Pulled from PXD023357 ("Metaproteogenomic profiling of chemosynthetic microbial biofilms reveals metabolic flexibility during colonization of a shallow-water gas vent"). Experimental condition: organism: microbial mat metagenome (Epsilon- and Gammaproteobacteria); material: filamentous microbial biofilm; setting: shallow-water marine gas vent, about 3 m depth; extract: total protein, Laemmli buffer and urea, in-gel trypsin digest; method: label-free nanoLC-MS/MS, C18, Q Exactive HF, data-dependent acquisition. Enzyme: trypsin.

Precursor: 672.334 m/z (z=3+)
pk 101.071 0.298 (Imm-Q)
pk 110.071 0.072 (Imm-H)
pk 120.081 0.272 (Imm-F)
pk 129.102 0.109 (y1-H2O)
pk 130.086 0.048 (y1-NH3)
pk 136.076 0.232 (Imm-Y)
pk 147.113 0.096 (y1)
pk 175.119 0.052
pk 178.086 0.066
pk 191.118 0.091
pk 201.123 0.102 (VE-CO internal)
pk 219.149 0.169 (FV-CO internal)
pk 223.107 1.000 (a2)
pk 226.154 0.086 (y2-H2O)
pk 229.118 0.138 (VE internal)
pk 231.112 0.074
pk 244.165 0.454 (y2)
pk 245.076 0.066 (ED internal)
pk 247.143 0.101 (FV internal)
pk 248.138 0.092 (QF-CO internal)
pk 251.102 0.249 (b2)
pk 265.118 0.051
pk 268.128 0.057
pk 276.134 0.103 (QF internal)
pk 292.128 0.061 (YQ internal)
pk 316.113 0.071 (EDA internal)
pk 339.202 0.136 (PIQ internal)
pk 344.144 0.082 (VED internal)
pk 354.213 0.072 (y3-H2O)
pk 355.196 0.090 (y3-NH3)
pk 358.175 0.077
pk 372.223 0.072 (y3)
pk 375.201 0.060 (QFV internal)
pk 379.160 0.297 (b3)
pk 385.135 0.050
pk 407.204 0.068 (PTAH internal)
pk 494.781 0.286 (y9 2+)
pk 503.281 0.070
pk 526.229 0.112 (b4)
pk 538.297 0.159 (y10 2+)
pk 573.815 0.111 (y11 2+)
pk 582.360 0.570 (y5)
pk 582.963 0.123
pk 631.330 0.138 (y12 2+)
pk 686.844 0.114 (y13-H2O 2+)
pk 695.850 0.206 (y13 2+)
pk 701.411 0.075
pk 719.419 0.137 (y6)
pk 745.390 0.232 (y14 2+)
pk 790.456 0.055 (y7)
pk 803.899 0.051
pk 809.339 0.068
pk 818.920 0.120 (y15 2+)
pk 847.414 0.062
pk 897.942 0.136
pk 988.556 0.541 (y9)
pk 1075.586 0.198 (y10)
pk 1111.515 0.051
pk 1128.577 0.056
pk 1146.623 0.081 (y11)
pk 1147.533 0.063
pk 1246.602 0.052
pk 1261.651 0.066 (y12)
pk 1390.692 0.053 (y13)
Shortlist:
1. SYQFVEDASPTAHPIQPK [0.99]
Chemical formula: C91H135N23O29; Matched intensity: 86%; Backbone bonds with an ion: 14 of 17; Neutral mass: 2013.980 Da; Residues whose order the peaks leave open: S1-Y2, P10-T11, P14-I15